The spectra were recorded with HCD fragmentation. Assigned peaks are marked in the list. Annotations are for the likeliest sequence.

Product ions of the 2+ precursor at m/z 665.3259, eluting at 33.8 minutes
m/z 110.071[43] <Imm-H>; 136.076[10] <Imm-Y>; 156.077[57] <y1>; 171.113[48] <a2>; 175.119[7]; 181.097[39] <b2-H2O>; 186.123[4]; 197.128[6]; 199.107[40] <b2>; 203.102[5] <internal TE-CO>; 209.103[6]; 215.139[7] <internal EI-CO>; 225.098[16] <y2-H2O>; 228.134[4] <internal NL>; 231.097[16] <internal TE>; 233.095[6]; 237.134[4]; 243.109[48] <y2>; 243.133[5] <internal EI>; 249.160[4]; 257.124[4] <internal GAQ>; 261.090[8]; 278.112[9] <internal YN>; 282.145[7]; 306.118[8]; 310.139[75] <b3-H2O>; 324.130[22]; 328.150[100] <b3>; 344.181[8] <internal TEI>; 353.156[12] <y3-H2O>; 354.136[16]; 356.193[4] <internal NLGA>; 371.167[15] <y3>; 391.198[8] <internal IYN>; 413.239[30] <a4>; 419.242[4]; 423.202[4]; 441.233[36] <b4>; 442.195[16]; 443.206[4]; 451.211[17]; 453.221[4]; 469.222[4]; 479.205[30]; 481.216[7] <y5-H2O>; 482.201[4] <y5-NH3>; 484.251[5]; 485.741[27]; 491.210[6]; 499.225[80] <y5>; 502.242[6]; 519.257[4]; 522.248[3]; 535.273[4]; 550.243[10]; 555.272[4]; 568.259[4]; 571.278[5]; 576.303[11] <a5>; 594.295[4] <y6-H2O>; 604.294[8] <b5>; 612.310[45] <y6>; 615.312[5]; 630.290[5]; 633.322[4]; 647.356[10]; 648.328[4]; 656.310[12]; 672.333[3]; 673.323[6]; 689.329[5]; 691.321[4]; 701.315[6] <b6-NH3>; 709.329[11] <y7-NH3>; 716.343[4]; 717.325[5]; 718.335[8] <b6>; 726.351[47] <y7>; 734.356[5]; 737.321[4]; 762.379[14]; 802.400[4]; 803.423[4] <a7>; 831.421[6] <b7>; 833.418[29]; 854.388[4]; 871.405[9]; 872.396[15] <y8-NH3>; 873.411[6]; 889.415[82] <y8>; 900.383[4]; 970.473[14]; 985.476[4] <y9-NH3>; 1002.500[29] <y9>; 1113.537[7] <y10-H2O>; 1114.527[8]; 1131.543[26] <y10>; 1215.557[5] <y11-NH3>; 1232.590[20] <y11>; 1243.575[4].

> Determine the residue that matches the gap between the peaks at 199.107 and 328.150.
They sit 129.043 apart, and that matches glutamate (E) (residue mass 129.043).

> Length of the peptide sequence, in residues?
It has 12 residues.

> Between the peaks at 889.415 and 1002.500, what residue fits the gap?
Gap 113.085: leucine or isoleucine (L/I), residue mass 113.084.

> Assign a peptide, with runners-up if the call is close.
PTEIYNLGAQSH (prob. 0.99)

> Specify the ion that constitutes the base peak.
m/z 328.150 is labelled b3, which refers to the first 3 residues (PTE), charge 1+.